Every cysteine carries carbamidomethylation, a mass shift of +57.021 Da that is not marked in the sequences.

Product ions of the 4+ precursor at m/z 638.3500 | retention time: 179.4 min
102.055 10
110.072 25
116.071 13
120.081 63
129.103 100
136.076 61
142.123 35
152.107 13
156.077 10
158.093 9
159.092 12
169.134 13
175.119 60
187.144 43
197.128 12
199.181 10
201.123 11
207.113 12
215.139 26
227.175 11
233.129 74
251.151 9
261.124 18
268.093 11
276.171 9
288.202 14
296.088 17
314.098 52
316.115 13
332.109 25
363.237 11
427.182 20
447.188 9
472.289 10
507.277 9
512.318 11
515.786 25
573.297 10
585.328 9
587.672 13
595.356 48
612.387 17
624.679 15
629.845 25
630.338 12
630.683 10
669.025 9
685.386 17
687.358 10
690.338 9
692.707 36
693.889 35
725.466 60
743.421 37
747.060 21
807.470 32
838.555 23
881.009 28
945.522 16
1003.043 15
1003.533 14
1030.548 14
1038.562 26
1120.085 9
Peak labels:
internal PY-CO	233.13
imm F	120.08
imm Y	136.08
y1	175.12
a2	187.14
y12 2+	743.42
y17 3+	692.71
y11 2+	693.89
y13 2+	807.47
y14 2+	881.01
y17 2+	1038.56
b2	215.14
y10 2+	629.85
y8 2+	515.79
y18 3+	747.06
internal PY	261.12
y11-NH3 2+	685.39
y15 2+	945.52
y16 2+	1003.04
y8	1030.55
y14 3+	587.67
internal ADE	316.12
b2-H2O	197.13
internal TV	201.12
imm E	102.06
y15 3+	630.68
y9 2+	573.30
internal FK	276.17
y16 3+	669.03
internal PYAD	447.19
y18 2+	1120.09
y8-NH3 2+	507.28
y1-NH3	158.09
Possible identities:
  LTPYADEFKVKIDQTVEELRR (90%)
Theoretical neutral mass: 2549.3490 Da; Neutral mass: 2549.371 Da

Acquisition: Derived from Homo sapiens. Experimental condition: material: peripheral blood mononuclear cells; treatment: untreated control; extract: cytoplasmic proteins; method: LC-MS/MS, Q Exactive. Enzyme: trypsin. Fragmentation method: HCD.